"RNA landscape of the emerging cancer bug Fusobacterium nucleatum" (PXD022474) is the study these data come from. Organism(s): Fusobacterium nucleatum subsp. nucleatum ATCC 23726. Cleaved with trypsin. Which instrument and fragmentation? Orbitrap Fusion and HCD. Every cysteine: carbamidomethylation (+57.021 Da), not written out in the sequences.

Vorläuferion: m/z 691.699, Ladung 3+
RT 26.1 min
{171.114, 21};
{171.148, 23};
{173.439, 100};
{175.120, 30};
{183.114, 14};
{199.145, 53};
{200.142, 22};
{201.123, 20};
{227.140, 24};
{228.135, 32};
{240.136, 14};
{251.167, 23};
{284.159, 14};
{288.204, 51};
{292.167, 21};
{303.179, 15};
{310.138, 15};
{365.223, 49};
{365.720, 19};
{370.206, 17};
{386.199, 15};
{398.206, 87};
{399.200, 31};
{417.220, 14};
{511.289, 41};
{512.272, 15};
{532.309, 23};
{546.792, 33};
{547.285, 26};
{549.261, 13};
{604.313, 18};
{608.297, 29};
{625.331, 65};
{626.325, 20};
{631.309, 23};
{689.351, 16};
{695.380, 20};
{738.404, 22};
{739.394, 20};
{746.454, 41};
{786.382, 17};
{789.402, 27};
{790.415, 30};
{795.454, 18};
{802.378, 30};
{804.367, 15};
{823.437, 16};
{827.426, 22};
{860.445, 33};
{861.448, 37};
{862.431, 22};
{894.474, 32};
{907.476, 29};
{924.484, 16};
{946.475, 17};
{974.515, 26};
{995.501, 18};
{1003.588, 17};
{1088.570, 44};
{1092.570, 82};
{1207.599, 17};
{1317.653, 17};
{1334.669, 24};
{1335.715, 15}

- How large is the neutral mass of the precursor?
  Using (m/z − 1.00728) × 3, the mass is 2072.075 Da.

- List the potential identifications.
  LNGNLNIGANPTAQYKQEK (99%)

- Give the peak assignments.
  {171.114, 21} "unknown";
{171.148, 23} "unknown";
{173.439, 100} "unknown";
{175.120, 30} "unknown";
{183.114, 14} "unknown";
{199.145, 53} "unknown";
{200.142, 22} "a2";
{201.123, 20} "unknown";
{227.140, 24} "unknown";
{228.135, 32} "b2";
{240.136, 14} "unknown";
{251.167, 23} "unknown";
{284.159, 14} "unknown";
{288.204, 51} "unknown";
{292.167, 21} "unknown";
{303.179, 15} "unknown";
{310.138, 15} "unknown";
{365.223, 49} "unknown";
{365.720, 19} "unknown";
{370.206, 17} "unknown";
{386.199, 15} "y3-H2O";
{398.206, 87} "internal PTAQ";
{399.200, 31} "b4";
{417.220, 14} "unknown";
{511.289, 41} "unknown";
{512.272, 15} "unknown";
{532.309, 23} "y4";
{546.792, 33} "y9++";
{547.285, 26} "unknown";
{549.261, 13} "unknown";
{604.313, 18} "unknown";
{608.297, 29} "unknown";
{625.331, 65} "unknown";
{626.325, 20} "b6";
{631.309, 23} "unknown";
{689.351, 16} "unknown";
{695.380, 20} "y5";
{738.404, 22} "unknown";
{739.394, 20} "unknown";
{746.454, 41} "unknown";
{786.382, 17} "unknown";
{789.402, 27} "unknown";
{790.415, 30} "unknown";
{795.454, 18} "unknown";
{802.378, 30} "unknown";
{804.367, 15} "unknown";
{823.437, 16} "y6";
{827.426, 22} "unknown";
{860.445, 33} "unknown";
{861.448, 37} "unknown";
{862.431, 22} "unknown";
{894.474, 32} "y7";
{907.476, 29} "unknown";
{924.484, 16} "unknown";
{946.475, 17} "unknown";
{974.515, 26} "unknown";
{995.501, 18} "unknown";
{1003.588, 17} "unknown";
{1088.570, 44} "unknown";
{1092.570, 82} "y9";
{1207.599, 17} "unknown";
{1317.653, 17} "y12-NH3";
{1334.669, 24} "y12";
{1335.715, 15} "unknown"